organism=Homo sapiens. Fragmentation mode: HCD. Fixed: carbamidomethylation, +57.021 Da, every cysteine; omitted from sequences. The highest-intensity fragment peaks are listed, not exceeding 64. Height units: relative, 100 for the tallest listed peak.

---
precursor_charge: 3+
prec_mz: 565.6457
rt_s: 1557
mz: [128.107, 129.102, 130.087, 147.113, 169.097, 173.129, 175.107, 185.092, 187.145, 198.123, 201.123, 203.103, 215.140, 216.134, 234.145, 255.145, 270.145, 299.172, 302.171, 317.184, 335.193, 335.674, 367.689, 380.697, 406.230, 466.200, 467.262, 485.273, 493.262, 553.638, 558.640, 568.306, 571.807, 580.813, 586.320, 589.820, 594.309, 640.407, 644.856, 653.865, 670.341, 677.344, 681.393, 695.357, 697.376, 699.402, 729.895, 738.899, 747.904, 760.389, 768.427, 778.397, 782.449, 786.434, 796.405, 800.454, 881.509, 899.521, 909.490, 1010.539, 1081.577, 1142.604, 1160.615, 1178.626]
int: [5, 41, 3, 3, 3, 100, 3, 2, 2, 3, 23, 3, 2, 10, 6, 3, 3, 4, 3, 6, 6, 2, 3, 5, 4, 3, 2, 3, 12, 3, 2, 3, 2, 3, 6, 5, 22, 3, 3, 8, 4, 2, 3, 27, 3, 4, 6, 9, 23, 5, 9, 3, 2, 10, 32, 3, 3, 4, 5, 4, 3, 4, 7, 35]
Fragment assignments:
- 147.113: y(1)
- 234.145: y(2)
- 335.193: y(3)
- 406.230: y(4)
- 493.262: y(5)
- 594.309: y(6)
- 695.357: y(7)
- 796.405: y(8)
- 909.490: y(9)
- 1010.539: y(10)
- 1081.577: y(11)
- 1178.626: y(12)
- 589.820: y(12) 2+
- 653.865: y(13) 2+
- 697.376: y(14) 2+
- 747.904: y(15) 2+
- 201.123: b(2)
- 302.171: b(3)
- 786.434: b(8)
- 899.521: b(9)
- 129.102: y(1)-H2O
- 130.087: y(1)-NH3
- 216.134: y(2)-H2O
- 317.184: y(3)-H2O
- 677.344: y(7)-H2O
- 778.397: y(8)-H2O
- 1160.615: y(12)-H2O
- 580.813: y(12)-H2O 2+
- 644.856: y(13)-H2O 2+
- 738.899: y(15)-H2O 2+
- 768.427: b(8)-H2O
- 881.509: b(9)-H2O
- 173.129: a(2)
- 169.097: int. PA
- 175.107: int. TT-CO
- 185.092: int. TT-H2O
- 187.145: int. IT-CO
- 203.103: int. TT
- 215.140: int. IT
- 270.145: int. PAT
Assignment: SITSKPATLTTTSATSK
Confidence in the match: 99%
Elemental formula: C71H127N19O28
Monoisotopic mass: 1693.9098 Da
Mass error: +3.2 ppm
Explained intensity: 85%
Backbone bonds with an ion: 15 of 16
Source protein: BUB3-interacting and GLEBS motif-containing protein ZNF207 (ZNF207, O43670)
Order taken from the database: S1-I2